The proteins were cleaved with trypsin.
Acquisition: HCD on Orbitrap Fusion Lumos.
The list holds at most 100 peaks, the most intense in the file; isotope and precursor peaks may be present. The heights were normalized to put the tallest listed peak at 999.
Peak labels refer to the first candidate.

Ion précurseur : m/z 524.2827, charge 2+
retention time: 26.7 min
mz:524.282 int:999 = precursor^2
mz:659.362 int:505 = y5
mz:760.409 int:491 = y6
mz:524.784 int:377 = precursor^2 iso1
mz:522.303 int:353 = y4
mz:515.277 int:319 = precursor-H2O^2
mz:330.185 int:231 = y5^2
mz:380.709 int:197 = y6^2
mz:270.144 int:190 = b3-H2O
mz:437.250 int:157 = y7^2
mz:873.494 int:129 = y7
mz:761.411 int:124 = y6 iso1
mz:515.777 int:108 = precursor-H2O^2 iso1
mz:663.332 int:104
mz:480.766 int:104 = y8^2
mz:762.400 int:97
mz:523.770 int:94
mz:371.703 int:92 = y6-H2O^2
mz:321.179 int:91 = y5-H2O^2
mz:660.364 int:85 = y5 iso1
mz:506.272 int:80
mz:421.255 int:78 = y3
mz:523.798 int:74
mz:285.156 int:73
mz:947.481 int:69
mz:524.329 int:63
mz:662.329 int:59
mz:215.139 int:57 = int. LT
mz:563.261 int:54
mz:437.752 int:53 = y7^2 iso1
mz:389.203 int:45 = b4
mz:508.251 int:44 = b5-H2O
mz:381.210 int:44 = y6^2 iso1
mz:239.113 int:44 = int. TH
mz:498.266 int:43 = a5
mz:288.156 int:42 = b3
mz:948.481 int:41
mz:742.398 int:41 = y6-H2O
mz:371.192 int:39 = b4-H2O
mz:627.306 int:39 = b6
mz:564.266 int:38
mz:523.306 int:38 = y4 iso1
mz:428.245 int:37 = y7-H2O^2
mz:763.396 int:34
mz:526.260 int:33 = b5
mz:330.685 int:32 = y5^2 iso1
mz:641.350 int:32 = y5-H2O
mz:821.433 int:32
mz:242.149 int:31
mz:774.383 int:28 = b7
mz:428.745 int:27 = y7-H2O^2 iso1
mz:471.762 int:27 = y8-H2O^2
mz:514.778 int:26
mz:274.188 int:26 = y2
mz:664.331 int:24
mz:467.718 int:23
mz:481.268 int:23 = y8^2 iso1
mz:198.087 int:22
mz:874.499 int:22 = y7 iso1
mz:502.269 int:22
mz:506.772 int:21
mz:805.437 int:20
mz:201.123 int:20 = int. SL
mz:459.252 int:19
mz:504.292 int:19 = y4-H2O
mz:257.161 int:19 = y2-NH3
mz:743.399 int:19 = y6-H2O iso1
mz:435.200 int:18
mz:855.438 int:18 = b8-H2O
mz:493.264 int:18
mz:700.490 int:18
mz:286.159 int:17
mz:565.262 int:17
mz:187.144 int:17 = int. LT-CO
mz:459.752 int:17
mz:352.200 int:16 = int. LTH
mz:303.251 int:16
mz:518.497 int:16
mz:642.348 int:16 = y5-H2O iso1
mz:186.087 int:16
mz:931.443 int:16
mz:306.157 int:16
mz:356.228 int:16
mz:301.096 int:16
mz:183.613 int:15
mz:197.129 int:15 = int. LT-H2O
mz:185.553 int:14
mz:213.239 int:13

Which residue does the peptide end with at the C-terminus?
R, that is, arginine.

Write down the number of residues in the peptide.
The peptide has 9 residues.

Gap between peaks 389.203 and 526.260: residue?
Spacing 137.057 -> histidine (H), residue mass 137.059.

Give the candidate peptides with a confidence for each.
SSLTHTFVR - firm, 99%
Probable co-eluting peptide: VGQVVQEMR, charge 2, m/z 523.28; its peaks: b3 285.156, y2 306.157, y3 435.200, y4 563.261, y5 662.329